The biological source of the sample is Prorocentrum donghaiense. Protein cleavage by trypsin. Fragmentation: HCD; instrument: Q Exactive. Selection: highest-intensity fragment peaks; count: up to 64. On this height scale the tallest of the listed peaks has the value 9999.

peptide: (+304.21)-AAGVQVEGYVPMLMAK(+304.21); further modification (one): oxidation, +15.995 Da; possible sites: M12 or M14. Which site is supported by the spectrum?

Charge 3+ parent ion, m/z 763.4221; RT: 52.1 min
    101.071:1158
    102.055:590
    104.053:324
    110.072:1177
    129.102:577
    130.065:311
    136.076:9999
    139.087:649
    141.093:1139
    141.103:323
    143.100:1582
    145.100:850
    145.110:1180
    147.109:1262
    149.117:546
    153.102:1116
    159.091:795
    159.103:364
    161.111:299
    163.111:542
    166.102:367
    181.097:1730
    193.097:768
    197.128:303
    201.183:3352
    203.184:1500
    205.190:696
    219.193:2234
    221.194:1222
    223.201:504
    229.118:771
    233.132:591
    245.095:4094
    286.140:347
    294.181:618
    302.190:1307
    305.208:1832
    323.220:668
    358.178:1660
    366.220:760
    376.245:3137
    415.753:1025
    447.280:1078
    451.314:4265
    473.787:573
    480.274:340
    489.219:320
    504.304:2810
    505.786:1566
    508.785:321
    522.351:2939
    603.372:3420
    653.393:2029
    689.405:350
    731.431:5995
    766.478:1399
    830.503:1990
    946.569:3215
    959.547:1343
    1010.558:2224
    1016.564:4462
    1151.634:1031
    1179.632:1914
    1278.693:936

Result: site M12, (+304.21)-AAGVQVEGYVPM(+15.99)LMAK(+304.21). For y3 at 653.393 and y4 at 766.478, M12 gives a match and placement on M14 gives none.

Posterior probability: 99%
Ions assigned: immonium Q at 101.071, immonium E at 102.055, immonium M at 104.053, immonium Y at 136.076, internal VP at 197.128, internal VE at 229.118, internal PM(+15.99) at 245.095, internal VEG at 286.140, whole tag at 305.208, internal PM(+15.99)L at 358.178, b1 at 376.245, b2 at 447.280, y1 at 451.314, y6-CH4SO^2 at 473.787, internal PM(+15.99)LM at 489.219, b3 at 504.304, y6^2 at 505.786, y2 at 522.351, b4 at 603.372, y3 at 653.393, b5 at 731.431, y4 at 766.478, b6 at 830.503, y6-CH4SO at 946.569, b7 at 959.547, y6 at 1010.558, b8 at 1016.564, a9 at 1151.634, b9 at 1179.632, b10 at 1278.693